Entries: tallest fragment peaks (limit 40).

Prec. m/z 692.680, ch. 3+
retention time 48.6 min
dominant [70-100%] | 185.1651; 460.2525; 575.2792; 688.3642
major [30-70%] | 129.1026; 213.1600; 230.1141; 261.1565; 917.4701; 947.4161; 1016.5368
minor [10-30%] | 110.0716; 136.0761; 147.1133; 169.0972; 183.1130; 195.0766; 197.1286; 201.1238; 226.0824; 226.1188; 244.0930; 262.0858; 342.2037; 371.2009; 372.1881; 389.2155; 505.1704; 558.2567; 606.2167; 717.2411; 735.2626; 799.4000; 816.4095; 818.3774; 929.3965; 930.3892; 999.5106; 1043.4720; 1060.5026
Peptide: VLETNM[Oxidation]NEIVTQIDAQNK (99%)
Modified residues: oxidation on M6; Theoretical neutral mass: 2075.0205 Da; Protein match: AP-3 complex subunit sigma-1 (AP3S1, Q92572); Location: 129-146; Species: Homo sapiens; Neutral mass: 2075.018 Da; Order not shown by the fragments: V1-L2, T4-N7, T11-Q12
Peak assignments: y1 at 147.1133; y2 at 261.1565; y3 at 389.2155; y4 at 460.2525; y5 at 575.2792; y6 at 688.3642; y8 at 917.4701; y9 at 1016.5368; b2 at 213.1600; b3 at 342.2037; b7 at 818.3774; b8 at 947.4161; b9 at 1060.5026; y1-H2O at 129.1026; y3-NH3 at 372.1881; y5-NH3 at 558.2567; y7-NH3 at 799.4000; y9-NH3 at 999.5106; b8-NH3 at 930.3892; b9-NH3 at 1043.4720; a2 at 185.1651; internal VT-H2O at 183.1130; internal VT at 201.1238; internal NE-H2O at 226.0824; internal TQ at 230.1141; internal NE at 244.0930; internal NM[Oxidation] at 262.0858; internal NM[Oxidation]NE at 505.1704

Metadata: The specimen is from Homo sapiens. Tandem mass spectra were obtained by HCD.